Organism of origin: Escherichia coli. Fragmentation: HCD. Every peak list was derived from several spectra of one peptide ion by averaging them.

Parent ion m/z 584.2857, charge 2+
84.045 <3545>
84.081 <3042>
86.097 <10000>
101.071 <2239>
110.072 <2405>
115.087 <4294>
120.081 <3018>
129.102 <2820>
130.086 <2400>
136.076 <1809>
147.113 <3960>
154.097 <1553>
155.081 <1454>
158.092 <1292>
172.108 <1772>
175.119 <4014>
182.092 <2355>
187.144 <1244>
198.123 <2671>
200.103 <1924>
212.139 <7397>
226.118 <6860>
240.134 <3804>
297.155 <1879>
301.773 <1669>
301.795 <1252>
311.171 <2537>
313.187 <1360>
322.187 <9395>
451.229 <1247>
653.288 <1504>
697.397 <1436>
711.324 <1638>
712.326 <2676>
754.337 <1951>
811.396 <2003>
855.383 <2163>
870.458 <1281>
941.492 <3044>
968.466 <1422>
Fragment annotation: [(84.045, "immonium E-H2O"), (86.097, "immonium L/I"), (101.071, "a1"), (120.081, "immonium F"), (158.092, "y1-NH3"), (172.108, "a2"), (175.119, "y1"), (182.092, "b2-H2O"), (200.103, "b2"), (313.187, "b3"), (451.229, "y3"), (653.288, "y5"), (754.337, "y6"), (855.383, "y7"), (968.466, "y8")]
Candidate peptides:
1. QALTTSDFER (99%)
Mods: none; Molecular formula: C49H78N14O19; Monoisotopic mass: 1166.5568 Da; Share of listed intensity explained: 35%; Bond coverage: 6 of 9; Species: Escherichia coli; Order taken from the database: Q1-A2, S6-D7, F8-E9